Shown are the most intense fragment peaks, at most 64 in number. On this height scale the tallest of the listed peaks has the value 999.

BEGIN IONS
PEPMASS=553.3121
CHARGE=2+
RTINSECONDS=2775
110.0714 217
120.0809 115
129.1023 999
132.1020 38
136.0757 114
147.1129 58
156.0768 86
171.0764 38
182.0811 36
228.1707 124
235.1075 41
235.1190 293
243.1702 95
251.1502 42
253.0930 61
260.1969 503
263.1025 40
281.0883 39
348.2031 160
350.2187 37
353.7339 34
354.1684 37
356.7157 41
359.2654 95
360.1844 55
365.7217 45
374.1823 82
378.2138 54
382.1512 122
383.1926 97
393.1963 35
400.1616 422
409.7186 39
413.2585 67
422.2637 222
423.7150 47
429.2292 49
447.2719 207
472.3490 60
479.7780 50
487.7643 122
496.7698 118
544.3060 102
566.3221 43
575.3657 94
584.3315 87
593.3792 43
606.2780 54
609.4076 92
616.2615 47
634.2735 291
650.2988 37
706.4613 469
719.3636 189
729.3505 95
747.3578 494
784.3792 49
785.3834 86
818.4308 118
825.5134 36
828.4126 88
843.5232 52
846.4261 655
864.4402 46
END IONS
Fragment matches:
mz,ion
132.10,y1 +L
260.20,y2 +K
359.27,y3 +V
472.35,y4 +I
609.41,y5 +H
706.46,y6 +P
353.73,y6++
843.52,y7 +H
422.26,y7++
479.78,y8++ +D
263.10,b2 +FD
400.16,b3 +H
634.27,b5 +PH
747.36,b6 +I
374.18,b6++
846.43,b7 +V
423.72,b7++
487.76,b8++ +K
243.17,y2-NH3
382.15,b3-H2O
616.26,b5-H2O
729.35,b6-H2O
828.41,b7-H2O
235.11,a2
606.28,a5
719.36,a6
818.43,a7
544.31,precursor-H2O++
228.17,int VK
235.12,int HP
251.15,int HI
253.09,int DH
348.20,int PHI
350.22,int HIV
447.27,int PHIV
575.37,int PHIVK
110.07,imm(H)
120.08,imm(F)
Candidates, best first:
1. FDHPHIVKL (prob. 0.99)
Chemical formula: C53H80N14O12; Theoretical neutral mass: 1104.6080 Da; Share of listed intensity explained: 71%; Bonds covered: 8 of 8; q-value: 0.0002; Source protein: Focal adhesion kinase 1 (PTK2, Q05397); Position in protein: 478-486; Organism: Homo sapiens; Observed mass: 1104.610 Da; Order not fixed by the main ion series: none

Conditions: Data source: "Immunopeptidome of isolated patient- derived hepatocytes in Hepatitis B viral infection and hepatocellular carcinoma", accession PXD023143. The sample under study is from Homo sapiens. Sample details: extract: HLA-I bound peptides (immunoprecipitation). Sample preparation did not include digestion with a protease. Spectra were recorded on Orbitrap Fusion Lumos using HCD fragmentation.